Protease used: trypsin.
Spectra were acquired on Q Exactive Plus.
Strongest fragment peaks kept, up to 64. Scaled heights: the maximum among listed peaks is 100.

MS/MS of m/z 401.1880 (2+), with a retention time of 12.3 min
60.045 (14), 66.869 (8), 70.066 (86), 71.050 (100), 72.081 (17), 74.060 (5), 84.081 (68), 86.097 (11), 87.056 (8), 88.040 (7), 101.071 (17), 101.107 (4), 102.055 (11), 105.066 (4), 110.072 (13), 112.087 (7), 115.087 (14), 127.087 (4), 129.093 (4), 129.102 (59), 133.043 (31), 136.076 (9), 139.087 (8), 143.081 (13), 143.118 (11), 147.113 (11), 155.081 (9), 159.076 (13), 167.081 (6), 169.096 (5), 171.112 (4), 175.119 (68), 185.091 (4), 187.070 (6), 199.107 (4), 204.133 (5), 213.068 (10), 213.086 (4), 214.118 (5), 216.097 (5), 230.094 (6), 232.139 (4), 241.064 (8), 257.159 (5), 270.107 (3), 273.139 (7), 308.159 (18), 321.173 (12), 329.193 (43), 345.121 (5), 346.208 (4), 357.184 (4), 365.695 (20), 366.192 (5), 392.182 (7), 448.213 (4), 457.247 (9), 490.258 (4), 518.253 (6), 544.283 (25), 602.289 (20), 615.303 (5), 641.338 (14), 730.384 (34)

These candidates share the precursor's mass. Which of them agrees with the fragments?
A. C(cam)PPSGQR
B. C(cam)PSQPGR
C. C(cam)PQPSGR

The answer is C(cam)PSQPGR, option B. Compare the matched b and y ions: 4 for A, 8 for B and 5 for C.

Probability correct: 99%
Interpreted peaks:
  60.045 imm(S)
  70.066 imm(P)
  101.071 imm(Q)
  112.087 imm(R-NH3)
  133.043 a1
  175.119 y1
  230.094 a2
  232.139 y2
  321.173 y6^2
  329.193 y3
  345.121 b3
  392.182 precursor-H2O^2
  457.247 y4
  544.283 y5
  641.338 y6